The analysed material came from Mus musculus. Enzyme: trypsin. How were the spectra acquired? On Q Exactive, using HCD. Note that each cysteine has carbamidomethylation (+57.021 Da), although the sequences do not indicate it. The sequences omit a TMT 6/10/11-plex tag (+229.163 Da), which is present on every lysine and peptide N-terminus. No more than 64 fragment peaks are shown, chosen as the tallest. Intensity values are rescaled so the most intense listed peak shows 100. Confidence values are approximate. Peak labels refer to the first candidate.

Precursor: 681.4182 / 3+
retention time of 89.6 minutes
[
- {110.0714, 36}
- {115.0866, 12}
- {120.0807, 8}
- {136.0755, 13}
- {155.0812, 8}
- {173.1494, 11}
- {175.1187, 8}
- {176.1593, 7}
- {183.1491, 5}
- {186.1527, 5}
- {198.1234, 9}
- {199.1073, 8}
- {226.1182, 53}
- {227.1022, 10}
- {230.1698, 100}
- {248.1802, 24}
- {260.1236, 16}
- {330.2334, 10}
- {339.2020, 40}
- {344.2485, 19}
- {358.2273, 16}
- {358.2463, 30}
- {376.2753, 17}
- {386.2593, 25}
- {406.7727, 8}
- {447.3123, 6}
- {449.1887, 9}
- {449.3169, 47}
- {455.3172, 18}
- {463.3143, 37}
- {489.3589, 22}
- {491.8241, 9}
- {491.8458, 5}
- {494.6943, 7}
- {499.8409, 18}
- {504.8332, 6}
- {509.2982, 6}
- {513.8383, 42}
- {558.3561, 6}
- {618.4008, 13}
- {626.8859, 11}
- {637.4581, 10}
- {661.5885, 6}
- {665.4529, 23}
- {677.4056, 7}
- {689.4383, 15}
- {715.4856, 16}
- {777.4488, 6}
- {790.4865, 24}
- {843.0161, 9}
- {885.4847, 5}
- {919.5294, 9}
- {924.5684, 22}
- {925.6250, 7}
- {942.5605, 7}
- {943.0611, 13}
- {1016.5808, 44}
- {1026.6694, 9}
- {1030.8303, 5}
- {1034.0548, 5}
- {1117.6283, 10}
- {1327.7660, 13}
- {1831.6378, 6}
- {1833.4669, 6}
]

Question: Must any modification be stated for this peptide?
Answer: No.

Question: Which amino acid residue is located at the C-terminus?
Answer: Leucine or isoleucine (L/I).

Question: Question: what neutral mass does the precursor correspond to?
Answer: M = (m/z − 1.00728) × 3 = 2041.233 Da.

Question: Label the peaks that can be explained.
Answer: 489.3589 is y2 +KL; 618.4008 is y3 +E; 689.4383 is y4 +A; 790.4865 is y5 +T; 919.5294 is y6 +E; 1016.5808 is y7 +P; 1117.6283 is y8 +T; 1327.7660 is y10 +PI; 843.0161 is y11 2+ +K; 358.2273 is b1 +Q; 715.4856 is b2 +K; 358.2463 is b2 2+; 406.7727 is b3 2+ +P; 925.6250 is b4 +I; 463.3143 is b4 2+; 1026.6694 is b5 +T; 513.8383 is b5 2+; 626.8859 is b7 2+ +PE; 677.4056 is b8 2+ +T; 777.4488 is b10 2+ +AE; 504.8332 is b5-H2O 2+; 330.2334 is a1; 885.4847 is int(PETAEK); 230.1698 is tag ion

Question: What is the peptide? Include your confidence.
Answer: QKPITPETAEKL, probability 99%

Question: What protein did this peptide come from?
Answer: Cell division control protein 42 homolog (Cdc42, P60766), residues 134 to 145.

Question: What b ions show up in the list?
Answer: b1, b2, b3, b4, b5, b7, b8 and b10.

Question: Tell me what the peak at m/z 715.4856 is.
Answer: m/z 715.4856 is assigned as b2, that is, the first 2 residues (QK), charge 1+.